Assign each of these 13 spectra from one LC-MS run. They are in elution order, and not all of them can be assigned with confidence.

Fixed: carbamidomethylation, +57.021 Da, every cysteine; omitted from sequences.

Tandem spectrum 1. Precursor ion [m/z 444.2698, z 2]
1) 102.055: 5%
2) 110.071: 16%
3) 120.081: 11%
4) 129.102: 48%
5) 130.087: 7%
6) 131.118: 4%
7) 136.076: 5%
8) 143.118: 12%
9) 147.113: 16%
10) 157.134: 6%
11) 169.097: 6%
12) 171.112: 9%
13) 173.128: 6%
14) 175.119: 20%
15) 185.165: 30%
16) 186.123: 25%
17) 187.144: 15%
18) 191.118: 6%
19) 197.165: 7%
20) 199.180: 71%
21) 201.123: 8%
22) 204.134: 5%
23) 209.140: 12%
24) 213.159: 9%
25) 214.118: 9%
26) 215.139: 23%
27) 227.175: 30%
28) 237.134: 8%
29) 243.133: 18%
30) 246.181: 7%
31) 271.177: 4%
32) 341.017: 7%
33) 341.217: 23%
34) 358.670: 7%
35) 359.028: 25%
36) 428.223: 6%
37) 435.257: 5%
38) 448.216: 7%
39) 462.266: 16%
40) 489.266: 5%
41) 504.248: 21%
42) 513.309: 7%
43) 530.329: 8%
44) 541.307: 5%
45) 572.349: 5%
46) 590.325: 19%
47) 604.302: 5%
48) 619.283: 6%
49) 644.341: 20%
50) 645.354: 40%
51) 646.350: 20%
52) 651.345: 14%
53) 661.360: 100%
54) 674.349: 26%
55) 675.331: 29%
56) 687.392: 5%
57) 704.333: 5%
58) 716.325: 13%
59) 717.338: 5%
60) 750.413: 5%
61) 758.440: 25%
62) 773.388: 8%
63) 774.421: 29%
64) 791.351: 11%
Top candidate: LLAQSSLR (prob. 0.90)
PTMs: none; Molecular formula: C38H70N12O12; Cleavages seen: 4 of 7
What each peak is: 175.119 is y1; 199.180 is a2; 227.175 is b2; 271.177 is y2-17; 462.266 is y4; 590.325 is y5; 644.341 is y6-17; 661.360 is y6

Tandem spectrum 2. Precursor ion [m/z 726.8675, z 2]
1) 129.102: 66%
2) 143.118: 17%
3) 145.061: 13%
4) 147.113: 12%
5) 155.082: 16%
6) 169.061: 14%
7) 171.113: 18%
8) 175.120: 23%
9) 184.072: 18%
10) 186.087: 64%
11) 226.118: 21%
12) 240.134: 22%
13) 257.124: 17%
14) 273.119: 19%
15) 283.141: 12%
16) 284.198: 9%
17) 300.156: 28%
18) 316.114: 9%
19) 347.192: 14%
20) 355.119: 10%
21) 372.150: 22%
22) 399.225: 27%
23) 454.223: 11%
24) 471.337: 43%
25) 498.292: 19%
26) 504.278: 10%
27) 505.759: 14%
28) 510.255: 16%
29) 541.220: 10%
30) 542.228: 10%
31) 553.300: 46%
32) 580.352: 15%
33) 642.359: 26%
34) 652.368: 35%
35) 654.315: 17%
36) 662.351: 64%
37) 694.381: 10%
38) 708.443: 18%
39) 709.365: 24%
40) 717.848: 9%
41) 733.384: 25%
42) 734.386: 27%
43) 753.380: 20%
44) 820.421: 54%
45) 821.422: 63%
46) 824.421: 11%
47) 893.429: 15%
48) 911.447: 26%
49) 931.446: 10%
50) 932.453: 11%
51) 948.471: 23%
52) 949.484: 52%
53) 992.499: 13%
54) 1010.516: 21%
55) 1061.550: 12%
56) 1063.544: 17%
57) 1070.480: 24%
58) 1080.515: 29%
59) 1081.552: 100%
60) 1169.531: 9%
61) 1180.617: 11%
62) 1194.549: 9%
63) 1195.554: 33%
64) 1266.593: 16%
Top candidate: unassigned
Some peaks fit a peptide that may have been co-isolated: ANADMQSAGTSLER (2+), giving 175.120 is y1; 186.087 is b2; 257.124 is b3; 372.150 is b4; 504.278 is y4; 662.351 is y6; 733.384 is y7; 820.421 is y8; 948.471 is y9; 1194.549 is y11

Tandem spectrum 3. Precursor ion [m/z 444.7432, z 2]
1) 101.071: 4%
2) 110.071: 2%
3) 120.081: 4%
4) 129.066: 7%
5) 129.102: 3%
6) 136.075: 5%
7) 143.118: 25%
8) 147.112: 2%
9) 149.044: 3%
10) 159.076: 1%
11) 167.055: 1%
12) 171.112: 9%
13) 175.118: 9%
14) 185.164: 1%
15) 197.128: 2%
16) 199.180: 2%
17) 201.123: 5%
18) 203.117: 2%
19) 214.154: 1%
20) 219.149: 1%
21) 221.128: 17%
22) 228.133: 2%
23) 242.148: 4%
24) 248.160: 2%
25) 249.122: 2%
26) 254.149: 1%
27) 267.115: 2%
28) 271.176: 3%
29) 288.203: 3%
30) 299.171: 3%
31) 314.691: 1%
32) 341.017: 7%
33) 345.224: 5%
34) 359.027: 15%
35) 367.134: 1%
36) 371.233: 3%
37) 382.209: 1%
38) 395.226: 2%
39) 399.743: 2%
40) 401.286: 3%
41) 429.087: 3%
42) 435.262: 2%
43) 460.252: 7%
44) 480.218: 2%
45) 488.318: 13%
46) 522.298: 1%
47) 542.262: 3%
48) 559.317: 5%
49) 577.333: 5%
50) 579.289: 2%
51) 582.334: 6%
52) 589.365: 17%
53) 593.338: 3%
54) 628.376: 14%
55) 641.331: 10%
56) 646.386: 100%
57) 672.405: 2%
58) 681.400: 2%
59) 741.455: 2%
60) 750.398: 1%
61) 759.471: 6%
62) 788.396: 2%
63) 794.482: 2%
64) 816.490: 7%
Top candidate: unidentified
Some peaks fit a peptide that may have been co-isolated: AGIGTSLIR (2+), giving 129.066 is b2; 175.118 is y1; 242.148 is b3; 288.203 is y2; 299.171 is b4; 401.286 is y3; 488.318 is y4; 589.365 is y5; 646.386 is y6; 759.471 is y7; 816.490 is y8

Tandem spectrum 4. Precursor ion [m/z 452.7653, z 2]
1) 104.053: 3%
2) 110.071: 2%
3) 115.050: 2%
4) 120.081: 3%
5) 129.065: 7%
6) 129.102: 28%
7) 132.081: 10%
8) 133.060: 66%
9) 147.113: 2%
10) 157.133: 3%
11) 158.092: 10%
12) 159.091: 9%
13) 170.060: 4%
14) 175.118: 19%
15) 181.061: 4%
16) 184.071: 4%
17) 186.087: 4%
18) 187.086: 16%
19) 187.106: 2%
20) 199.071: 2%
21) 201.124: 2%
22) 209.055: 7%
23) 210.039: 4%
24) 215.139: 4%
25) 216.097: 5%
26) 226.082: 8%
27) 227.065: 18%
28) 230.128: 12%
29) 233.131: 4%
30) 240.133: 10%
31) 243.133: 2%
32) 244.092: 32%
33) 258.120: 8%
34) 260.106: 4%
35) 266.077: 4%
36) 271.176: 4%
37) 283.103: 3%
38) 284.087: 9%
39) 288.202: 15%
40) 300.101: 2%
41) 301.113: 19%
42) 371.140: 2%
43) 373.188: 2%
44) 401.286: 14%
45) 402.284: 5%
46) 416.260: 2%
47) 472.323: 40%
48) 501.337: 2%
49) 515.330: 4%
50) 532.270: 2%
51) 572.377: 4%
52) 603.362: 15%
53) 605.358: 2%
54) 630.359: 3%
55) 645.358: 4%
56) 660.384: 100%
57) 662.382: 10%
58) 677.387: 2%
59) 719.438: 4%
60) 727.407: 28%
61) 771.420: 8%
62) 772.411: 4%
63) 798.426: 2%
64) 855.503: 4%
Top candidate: NAFAVAALK (prob. 0.60); alternatively ISMTALIR (prob. 0.15)
The fragments do not clearly separate these candidates.
What each peak is under the best match: 120.081 is immonium F; 129.102 is y1-18; 147.113 is y1; 158.092 is a2; 186.087 is b2; 501.337 is y5; 572.377 is y6; 719.438 is y7

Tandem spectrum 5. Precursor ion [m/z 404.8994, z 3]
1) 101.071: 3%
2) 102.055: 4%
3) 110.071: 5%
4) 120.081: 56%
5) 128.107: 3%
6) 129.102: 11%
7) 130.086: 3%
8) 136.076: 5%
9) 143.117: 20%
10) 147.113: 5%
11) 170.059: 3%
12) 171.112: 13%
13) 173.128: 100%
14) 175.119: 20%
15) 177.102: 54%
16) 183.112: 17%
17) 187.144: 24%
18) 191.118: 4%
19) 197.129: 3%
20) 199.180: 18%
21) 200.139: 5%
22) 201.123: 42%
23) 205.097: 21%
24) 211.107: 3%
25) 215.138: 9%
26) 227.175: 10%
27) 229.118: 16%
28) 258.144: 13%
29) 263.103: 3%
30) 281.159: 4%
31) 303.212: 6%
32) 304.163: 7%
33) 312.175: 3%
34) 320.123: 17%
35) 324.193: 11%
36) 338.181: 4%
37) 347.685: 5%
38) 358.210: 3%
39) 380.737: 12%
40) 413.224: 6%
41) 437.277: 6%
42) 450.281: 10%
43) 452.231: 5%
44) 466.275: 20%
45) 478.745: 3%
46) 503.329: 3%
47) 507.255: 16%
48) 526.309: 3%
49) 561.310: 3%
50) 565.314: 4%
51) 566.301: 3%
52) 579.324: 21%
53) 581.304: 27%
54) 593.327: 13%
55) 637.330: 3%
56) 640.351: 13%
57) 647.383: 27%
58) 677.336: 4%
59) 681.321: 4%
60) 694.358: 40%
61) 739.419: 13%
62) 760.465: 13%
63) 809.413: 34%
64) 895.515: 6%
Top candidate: VAFGVVNLTHR (prob. 0.98)
PTMs: none; Molecular formula: C55H89N17O14; Cleavages seen: 8 of 10
What each peak is: 110.071 is immonium H; 120.081 is immonium F; 143.117 is a2; 171.112 is b2; 175.119 is y1; 312.175 is y2; 413.224 is y3; 526.309 is y4; 640.351 is y5; 739.419 is y6; 895.515 is y8
Likely co-fragmented peptide: SLGFDIDYRK (3+), giving 147.113 is y1; 201.123 is b2; 258.144 is b3; 303.212 is y2; 466.275 is y3; 581.304 is y4; 809.413 is y6

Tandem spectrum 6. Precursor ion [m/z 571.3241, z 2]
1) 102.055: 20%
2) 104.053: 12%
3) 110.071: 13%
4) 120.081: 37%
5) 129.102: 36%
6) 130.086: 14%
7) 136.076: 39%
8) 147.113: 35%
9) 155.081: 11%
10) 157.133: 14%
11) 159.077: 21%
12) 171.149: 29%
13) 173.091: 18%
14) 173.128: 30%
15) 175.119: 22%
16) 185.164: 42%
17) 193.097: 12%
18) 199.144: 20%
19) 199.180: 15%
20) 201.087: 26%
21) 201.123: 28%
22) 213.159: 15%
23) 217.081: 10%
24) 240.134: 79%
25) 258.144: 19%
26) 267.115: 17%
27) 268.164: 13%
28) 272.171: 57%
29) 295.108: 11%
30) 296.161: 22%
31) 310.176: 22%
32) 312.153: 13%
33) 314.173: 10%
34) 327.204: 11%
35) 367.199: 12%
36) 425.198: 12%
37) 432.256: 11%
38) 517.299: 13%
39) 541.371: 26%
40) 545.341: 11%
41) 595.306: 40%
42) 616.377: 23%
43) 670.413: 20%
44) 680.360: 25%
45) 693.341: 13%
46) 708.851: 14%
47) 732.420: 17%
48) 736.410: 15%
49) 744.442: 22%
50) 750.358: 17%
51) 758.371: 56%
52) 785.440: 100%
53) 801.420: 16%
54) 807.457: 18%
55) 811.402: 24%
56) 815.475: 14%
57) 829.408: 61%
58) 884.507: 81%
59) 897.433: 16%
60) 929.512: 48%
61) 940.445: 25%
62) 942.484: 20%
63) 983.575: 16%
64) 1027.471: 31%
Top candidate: GTVVDEPALIK (prob. 0.95)
PTMs: none; Molecular formula: C51H88N12O17; Cleavages seen: 6 of 10
What each peak is: 102.055 is immonium E; 129.102 is y1-18; 130.086 is y1-17; 147.113 is y1; 159.077 is b2; 240.134 is b3-18; 258.144 is b3; 314.173 is internal VVD; 541.371 is y5; 670.413 is y6; 785.440 is y7; 884.507 is y8; 983.575 is y9
Likely co-fragmented peptide: LSEMYADLAK (2+), giving 201.123 is b2; 517.299 is y5; 680.360 is y6; 811.402 is y7; 940.445 is y8; 1027.471 is y9

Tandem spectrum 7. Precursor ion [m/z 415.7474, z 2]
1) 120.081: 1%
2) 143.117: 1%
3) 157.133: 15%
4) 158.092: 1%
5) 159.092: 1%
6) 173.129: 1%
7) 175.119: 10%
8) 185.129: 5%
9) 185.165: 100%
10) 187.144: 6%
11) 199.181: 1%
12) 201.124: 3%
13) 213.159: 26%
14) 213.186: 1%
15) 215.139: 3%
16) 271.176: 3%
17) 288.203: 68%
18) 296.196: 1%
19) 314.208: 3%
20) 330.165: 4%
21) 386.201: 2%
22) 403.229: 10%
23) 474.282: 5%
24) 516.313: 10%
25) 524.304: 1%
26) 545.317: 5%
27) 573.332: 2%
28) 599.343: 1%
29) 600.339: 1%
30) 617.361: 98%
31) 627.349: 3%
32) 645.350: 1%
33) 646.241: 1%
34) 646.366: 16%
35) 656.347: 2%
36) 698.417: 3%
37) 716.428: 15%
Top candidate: ALTAWIR (prob. 0.85)
PTMs: none; Molecular formula: C39H63N11O9; Cleavages seen: 5 of 6
What each peak is: 157.133 is a2; 158.092 is y1-17; 159.092 is immonium W; 175.119 is y1; 185.129 is b2; 271.176 is y2-17; 288.203 is y2; 474.282 is y3; 545.317 is y4; 646.366 is y5

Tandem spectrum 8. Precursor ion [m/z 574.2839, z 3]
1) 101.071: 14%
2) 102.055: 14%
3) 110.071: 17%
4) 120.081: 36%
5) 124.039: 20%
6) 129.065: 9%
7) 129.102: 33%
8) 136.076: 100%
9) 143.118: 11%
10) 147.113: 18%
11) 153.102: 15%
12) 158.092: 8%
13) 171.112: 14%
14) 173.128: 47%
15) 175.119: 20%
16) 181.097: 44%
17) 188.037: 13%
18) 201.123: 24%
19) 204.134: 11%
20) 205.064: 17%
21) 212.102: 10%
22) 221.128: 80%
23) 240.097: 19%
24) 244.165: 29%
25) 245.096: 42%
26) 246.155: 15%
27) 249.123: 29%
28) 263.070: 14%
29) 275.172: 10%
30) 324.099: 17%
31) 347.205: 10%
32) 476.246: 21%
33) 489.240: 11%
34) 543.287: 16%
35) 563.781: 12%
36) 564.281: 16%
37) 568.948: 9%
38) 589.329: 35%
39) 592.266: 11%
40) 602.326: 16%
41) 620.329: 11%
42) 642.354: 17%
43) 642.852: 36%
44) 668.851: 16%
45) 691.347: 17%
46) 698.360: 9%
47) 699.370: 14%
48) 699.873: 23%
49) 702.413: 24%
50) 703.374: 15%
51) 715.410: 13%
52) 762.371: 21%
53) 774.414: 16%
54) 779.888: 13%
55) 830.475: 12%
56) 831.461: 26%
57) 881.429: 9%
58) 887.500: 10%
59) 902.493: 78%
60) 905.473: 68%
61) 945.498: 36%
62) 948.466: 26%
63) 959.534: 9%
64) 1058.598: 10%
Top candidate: YCNPEVDKLLNEAR (prob. 0.95)
PTMs: only the fixed ones; Molecular formula: C73H117N21O25S; Cleavages seen: 7 of 13
What each peak is: 102.055 is immonium E; 136.076 is immonium Y; 158.092 is y1-17; 175.119 is y1; 246.155 is y2; 324.099 is b2; 489.240 is y4; 602.326 is y5; 642.354 is y11^2; 699.370 is y12^2; 699.873 is y12^2 iso1; 715.410 is y6

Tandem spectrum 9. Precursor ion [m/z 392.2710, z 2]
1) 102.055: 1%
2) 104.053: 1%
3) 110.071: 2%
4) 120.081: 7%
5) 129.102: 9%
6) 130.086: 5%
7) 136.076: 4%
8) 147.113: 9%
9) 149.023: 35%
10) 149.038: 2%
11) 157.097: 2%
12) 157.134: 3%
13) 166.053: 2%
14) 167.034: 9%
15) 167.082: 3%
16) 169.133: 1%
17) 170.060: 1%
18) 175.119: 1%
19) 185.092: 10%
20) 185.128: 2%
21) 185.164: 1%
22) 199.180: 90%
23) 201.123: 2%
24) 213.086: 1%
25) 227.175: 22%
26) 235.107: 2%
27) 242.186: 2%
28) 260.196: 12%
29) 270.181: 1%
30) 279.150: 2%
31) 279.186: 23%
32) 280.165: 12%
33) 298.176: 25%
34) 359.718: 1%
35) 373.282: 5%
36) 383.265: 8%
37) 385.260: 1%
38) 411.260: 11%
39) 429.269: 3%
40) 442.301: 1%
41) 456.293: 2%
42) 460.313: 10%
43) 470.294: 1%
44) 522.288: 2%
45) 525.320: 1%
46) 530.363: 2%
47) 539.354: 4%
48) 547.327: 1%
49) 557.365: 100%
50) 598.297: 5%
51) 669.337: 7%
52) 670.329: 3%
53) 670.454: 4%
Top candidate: LLPSILK (prob. 0.90)
PTMs: none; Molecular formula: C38H70N8O9; Cleavages seen: 6 of 6
What each peak is: 129.102 is y1-18; 130.086 is y1-17; 147.113 is y1; 157.097 is internal PS-28; 167.082 is internal PS-18; 185.092 is internal PS; 199.180 is a2; 201.123 is internal SI; 227.175 is b2; 242.186 is y2-18; 260.196 is y2; 270.181 is y5-18^2; 279.186 is y5^2; 280.165 is internal LPS-18; 298.176 is internal LPS; 373.282 is y3; 383.265 is precursor-18^2; 411.260 is b4; 442.301 is y4-18; 460.313 is y4; 539.354 is y5-18; 557.365 is y5; 670.454 is y6

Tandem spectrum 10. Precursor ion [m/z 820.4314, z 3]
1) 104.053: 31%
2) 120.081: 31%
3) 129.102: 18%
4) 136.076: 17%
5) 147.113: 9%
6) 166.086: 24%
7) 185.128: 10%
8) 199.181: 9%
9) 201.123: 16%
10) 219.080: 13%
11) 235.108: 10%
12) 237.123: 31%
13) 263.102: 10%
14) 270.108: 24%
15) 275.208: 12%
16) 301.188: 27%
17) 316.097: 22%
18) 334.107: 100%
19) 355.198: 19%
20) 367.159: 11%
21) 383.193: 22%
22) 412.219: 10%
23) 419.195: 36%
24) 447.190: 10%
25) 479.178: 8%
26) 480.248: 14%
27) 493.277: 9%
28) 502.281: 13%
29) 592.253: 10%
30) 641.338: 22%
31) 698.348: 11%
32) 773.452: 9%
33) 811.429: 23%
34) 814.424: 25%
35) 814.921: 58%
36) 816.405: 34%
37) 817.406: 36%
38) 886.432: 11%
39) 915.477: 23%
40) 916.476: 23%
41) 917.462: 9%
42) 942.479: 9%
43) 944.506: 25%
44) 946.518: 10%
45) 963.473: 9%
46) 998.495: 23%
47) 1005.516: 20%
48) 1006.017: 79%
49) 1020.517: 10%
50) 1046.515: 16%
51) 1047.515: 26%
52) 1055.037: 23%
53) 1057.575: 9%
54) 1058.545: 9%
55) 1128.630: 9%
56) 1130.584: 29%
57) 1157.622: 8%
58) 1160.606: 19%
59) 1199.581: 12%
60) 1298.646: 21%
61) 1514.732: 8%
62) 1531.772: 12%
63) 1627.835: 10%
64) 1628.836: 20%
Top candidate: no reliable match

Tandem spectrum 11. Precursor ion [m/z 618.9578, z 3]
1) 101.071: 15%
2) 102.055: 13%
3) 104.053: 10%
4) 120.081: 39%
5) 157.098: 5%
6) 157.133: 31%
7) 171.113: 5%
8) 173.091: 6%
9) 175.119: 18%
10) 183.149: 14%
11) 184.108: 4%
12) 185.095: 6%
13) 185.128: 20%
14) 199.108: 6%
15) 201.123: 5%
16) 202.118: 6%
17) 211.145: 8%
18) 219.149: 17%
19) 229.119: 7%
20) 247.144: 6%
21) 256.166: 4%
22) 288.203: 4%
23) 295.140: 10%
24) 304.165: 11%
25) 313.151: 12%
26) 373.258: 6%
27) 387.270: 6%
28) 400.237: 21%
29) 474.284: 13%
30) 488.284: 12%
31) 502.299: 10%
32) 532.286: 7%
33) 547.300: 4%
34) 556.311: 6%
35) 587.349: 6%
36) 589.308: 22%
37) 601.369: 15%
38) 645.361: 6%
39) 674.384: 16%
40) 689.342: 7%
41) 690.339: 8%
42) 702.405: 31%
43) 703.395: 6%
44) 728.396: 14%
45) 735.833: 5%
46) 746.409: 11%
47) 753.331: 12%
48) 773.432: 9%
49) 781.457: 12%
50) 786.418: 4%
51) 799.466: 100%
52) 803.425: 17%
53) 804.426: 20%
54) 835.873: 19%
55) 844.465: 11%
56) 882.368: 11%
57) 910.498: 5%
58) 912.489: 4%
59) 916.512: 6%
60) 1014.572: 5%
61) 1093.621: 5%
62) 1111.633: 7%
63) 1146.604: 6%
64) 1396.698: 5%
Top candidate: not identified
Some peaks fit a peptide that may have been co-isolated: VGFLDLTPSQPTVDVLR (3+), giving 157.098 is b2; 175.119 is y1; 288.203 is y2; 304.165 is b3; 387.270 is y3; 502.299 is y4; 601.369 is y5; 645.361 is b6; 746.409 is b7; 799.466 is y7

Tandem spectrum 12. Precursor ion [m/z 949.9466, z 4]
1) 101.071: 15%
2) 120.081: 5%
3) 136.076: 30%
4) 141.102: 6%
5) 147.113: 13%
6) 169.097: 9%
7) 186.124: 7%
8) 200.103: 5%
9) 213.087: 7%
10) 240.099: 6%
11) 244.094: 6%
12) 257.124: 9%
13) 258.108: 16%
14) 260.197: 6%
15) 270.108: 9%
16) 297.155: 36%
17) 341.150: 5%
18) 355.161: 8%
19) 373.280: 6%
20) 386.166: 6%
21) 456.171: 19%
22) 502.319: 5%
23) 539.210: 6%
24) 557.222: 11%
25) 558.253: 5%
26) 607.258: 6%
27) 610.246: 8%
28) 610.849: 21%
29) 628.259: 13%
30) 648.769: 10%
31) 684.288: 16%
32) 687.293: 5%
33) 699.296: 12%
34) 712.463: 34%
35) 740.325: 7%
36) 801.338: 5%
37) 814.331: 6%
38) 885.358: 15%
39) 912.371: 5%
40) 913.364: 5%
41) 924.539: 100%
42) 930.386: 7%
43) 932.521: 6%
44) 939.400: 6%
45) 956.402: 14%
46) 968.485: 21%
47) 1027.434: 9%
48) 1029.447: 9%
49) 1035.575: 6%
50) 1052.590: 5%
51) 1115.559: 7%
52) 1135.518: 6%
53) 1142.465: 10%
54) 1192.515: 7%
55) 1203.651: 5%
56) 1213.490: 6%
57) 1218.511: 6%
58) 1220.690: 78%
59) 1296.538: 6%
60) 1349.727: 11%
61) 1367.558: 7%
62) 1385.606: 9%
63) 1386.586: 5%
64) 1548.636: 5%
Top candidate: no confident match

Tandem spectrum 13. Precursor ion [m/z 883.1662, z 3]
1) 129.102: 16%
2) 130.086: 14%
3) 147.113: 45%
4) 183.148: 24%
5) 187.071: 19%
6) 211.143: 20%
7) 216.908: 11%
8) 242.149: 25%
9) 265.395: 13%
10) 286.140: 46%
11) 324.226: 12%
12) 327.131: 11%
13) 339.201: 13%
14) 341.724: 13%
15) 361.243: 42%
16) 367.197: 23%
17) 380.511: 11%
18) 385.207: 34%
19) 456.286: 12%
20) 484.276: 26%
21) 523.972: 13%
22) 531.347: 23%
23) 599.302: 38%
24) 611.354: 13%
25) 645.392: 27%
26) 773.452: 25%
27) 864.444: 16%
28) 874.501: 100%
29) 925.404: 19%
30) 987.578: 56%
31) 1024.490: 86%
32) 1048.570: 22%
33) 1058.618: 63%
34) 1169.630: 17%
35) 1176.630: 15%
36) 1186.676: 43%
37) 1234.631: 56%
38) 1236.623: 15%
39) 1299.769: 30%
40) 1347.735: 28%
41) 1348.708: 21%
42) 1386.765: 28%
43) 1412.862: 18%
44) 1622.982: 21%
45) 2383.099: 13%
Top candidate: unknown

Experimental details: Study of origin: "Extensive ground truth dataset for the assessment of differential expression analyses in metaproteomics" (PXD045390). The proteins had been digested by trypsin. Instrument used: Orbitrap Exploris 480. Fragmentation used: HCD.